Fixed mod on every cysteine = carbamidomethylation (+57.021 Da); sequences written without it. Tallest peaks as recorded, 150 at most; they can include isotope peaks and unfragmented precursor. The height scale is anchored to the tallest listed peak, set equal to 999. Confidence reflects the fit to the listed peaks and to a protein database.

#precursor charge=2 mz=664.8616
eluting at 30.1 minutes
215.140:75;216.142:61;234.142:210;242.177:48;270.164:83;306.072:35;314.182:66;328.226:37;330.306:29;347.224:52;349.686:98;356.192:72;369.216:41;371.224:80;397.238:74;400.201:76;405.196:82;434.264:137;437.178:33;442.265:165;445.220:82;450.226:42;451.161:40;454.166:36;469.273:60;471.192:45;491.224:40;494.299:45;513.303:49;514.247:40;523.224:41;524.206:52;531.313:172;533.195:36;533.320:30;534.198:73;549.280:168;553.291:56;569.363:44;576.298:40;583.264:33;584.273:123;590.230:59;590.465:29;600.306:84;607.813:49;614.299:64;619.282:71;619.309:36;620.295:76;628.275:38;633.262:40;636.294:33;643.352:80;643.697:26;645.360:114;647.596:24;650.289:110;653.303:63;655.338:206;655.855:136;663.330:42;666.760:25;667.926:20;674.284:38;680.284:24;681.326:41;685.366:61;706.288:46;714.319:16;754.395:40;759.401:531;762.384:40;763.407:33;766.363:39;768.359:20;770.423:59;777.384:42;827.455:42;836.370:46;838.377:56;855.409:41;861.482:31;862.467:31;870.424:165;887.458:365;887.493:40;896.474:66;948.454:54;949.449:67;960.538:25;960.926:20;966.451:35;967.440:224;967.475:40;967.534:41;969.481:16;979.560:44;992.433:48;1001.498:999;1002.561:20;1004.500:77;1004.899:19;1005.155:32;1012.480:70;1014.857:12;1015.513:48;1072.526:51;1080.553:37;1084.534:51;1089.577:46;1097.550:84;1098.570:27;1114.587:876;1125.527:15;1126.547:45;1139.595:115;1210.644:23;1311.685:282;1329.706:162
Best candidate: TLINQNNPSLSK (prob. 0.99)
Mods: none
Elemental formula: C56H97N17O20
Theoretical neutral mass: 1327.7096 Da
Precursor mass error: -0.7 ppm
Intensity explained: 46%
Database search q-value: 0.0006
From protein: Outer membrane protein beta-barrel domain-containing protein (Fjoh_2719, A5FGC5)
Position in protein: 131-142
Precursor neutral mass: 1327.709 Da
Interpreted peaks: 215.140 [b2], 234.142 [y2], 314.182 [y6-18^2], 328.226 [b3], 347.224 [y3], 356.192 [internal-INQ], 434.264 [y4], 442.265 [b4], 471.192 [internal-NQNN], 513.303 [y5-18], 531.313 [y5], 549.280 [y10-17^2], 553.291 [b5-17], 645.360 [y6], 655.855 [parent-18^2], 759.401 [y7], 870.424 [y8-17], 887.458 [y8], 1001.498 [y9], 1097.550 [y10-17], 1114.587 [y10], 1210.644 [y11-17]

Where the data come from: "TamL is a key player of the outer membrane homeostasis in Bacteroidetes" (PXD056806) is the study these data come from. The sample derives from Flavobacterium johnsoniae. The sample: medium: CYE medium. Proteolytic enzyme: trypsin. MS instrument: timsTOF Pro.